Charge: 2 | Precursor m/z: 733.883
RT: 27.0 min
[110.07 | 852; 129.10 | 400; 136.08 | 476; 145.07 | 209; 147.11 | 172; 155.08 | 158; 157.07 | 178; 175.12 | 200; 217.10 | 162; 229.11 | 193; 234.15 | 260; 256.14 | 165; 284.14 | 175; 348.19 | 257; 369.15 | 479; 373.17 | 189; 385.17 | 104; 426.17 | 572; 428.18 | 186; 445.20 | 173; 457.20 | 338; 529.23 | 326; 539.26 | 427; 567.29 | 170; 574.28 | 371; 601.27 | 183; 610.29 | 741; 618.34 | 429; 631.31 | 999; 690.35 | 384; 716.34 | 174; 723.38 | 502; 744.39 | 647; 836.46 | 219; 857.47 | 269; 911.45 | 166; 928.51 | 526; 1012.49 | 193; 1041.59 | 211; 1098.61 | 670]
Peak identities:
- y1, 147.11
- y2, 234.15
- y3, 348.19
- y5, 574.28
- y6, 631.31
- y7, 744.39
- y8, 857.47
- y9, 928.51
- y10, 1041.59
- y11, 1098.61
- y12++, 618.34
- b3, 369.15
- b4, 426.17
- b5, 539.26
- b6, 610.29
- b7, 723.38
- b8, 836.46
- y1-H2O, 129.10
- int(GP), 155.08
- int(PENS), 428.18
- immonium H, 110.07
Best hit: (carb)-STHGLAILGPENSK, probability 0.85
PTMs: carbamylation on the N-terminus; Molecular formula: C62H103N19O22; Calculated mass: 1465.7525 Da; Explained intensity: 69%; Cleavages seen: 11 of 13; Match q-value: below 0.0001; From protein: Presequence protease, mitochondrial (Pitrm1, Q8K411); Residues: 1013-1026; Observed mass: 1465.751 Da

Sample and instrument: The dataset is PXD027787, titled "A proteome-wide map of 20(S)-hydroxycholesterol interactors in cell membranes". organism=Mus musculus. Conditions of this sample: strain: NIH3T3; material: cell lysate; extract: biotinylated 20(S)-hydroxycholesterol probe pulldown. Cleaved with trypsin. For these spectra the fragmentation method was HCD.